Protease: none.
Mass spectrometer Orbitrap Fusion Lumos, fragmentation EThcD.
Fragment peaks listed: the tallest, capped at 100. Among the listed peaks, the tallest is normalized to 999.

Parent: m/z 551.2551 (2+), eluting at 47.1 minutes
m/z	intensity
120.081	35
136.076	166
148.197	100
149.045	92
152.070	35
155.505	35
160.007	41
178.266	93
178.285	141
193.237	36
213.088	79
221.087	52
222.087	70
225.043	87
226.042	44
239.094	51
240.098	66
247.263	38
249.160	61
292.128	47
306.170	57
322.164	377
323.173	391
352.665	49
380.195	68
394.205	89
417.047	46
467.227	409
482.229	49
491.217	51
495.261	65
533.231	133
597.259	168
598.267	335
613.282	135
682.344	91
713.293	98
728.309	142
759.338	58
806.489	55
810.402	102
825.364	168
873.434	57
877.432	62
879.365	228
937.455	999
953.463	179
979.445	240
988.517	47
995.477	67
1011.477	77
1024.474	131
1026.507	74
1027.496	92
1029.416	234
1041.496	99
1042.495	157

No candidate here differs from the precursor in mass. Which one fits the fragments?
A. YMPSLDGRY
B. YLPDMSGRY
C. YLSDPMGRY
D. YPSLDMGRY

Choice B (YLPDMSGRY).

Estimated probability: 99%
Peaks accounted for: {"y4": 482.23, "y5": 613.28, "y6": 728.31, "y7": 825.36, "z2": 322.16, "z5": 597.26, "c8": 937.46, "z2+H": 323.17, "z3+H": 380.20, "z4+H": 467.23, "z5+H": 598.27, "z6+H": 713.29, "a2": 249.16, "immonium Y": 136.08}